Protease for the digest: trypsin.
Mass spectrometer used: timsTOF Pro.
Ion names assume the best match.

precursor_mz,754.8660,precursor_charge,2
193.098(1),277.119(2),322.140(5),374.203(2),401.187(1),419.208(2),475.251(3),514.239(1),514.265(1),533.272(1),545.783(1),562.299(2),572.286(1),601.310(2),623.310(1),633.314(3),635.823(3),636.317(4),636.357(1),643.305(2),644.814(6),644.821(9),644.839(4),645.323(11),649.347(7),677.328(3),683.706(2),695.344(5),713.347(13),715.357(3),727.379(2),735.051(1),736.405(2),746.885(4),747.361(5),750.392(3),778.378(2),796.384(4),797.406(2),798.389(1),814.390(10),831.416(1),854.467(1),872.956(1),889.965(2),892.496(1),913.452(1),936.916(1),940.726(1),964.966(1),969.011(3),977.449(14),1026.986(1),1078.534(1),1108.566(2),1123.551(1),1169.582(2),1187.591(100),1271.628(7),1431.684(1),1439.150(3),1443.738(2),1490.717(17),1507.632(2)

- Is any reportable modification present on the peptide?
  The answer is yes: oxidation on M11.

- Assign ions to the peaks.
  193.098 [a2], 322.140 [b3], 401.187 [b4-H2O], 514.265 [b5-H2O], 545.783 [y8++], 635.823 [y10-H2O++], 636.317 [y10-NH3++], 644.821 [y10++], 645.323 [y10++ isotope], 649.347 [y5-CH4SO], 677.328 [b6-H2O], 695.344 [b6], 713.347 [y5], 750.392 [y6-CH4SO], 778.378 [b7-H2O], 796.384 [b7], 814.390 [y6], 913.452 [y7-CH4SO], 977.449 [y7], 1169.582 [b10-H2O], 1187.591 [b10], 1271.628 [y10-NH3]

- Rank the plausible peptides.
  GYTPIYTPFFM(ox)R - 0.99